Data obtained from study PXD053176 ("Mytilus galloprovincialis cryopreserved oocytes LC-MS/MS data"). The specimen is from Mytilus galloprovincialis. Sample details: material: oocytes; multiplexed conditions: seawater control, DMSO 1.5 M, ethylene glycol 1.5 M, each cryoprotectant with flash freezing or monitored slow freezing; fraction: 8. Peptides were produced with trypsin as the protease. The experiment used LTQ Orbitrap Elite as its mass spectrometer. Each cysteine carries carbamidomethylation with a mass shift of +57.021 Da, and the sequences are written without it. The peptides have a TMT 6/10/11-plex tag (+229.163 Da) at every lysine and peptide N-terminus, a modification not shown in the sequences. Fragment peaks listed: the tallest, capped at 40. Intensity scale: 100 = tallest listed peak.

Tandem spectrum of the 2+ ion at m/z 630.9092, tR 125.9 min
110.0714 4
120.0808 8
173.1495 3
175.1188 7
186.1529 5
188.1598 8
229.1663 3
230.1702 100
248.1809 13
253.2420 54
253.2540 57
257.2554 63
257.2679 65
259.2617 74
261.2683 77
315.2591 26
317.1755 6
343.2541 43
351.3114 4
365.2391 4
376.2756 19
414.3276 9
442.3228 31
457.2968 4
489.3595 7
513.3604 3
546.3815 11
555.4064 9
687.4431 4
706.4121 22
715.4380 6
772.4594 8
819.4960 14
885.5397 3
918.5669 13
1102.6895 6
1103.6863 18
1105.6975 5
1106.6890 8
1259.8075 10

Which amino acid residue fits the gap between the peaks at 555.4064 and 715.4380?
gap=160.0316; residue=cysteine (C) with carbamidomethylation; residue mass=160.0306

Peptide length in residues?
It contains 7 residues.

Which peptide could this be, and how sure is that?
- LVICGLK [very high]

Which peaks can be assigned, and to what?
mz,ion
376.2756,y1
489.3595,y2
546.3815,y3
706.4121,y4
819.4960,y5
918.5669,y6
343.2541,b1
442.3228,b2
555.4064,b3
715.4380,b4
772.4594,b5
885.5397,b6
315.2591,a1
414.3276,a2
687.4431,a4
230.1702,cleaved tag

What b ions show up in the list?
b1, b2, b3, b4, b5 and b6.

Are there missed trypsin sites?
No, none.